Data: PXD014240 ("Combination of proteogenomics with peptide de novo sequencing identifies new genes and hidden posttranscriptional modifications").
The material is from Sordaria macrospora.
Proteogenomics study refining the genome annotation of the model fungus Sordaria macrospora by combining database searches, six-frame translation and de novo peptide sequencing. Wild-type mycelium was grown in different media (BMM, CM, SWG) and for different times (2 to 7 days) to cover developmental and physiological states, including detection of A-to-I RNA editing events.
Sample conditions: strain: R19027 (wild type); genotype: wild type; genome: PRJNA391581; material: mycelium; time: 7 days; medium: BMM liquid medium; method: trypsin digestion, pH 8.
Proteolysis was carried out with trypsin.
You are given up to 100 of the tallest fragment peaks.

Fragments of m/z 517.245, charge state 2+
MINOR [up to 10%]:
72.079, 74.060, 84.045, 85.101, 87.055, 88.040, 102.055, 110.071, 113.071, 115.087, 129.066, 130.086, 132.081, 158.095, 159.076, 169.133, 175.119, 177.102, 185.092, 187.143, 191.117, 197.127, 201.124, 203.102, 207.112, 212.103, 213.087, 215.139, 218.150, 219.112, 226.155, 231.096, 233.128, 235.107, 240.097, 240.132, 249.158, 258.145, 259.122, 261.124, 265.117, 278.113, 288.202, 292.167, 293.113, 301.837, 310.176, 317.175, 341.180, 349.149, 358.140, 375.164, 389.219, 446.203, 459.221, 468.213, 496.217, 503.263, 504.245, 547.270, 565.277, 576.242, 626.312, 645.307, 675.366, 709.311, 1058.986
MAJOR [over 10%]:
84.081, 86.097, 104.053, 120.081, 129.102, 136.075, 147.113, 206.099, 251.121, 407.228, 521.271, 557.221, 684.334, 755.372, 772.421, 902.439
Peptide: MFAYNPYK (prob. 99%)
Mods: none; Molecular formula: C50H68N10O12S; Calculated monoisotopic mass: 1032.4739 Da; Explained intensity: 69%; Cleavages seen: 7 of 7; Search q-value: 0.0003
Peak assignments: 147.113 -> y(1), 310.176 -> y(2), 407.228 -> y(3), 521.271 -> y(4), 684.334 -> y(5), 755.372 -> y(6), 902.439 -> y(7), 129.102 -> y(1)-H2O, 130.086 -> y(1)-NH3, 292.167 -> y(2)-H2O, 389.219 -> y(3)-H2O, 503.263 -> y(4)-H2O, 504.245 -> y(4)-NH3, 251.121 -> a(2), 191.117 -> FA-CO internal, 207.112 -> AY-CO internal, 212.103 -> NP internal, 219.112 -> FA internal, 233.128 -> PY-CO internal, 235.107 -> AY internal, 261.124 -> PY internal, 278.113 -> YN internal, 349.149 -> AYN internal, 375.164 -> YNP internal, 446.203 -> AYNP internal, 496.217 -> FAYN internal, 84.081 -> immonium K-NH3, 87.055 -> immonium N, 104.053 -> immonium M, 120.081 -> immonium F, 136.075 -> immonium Y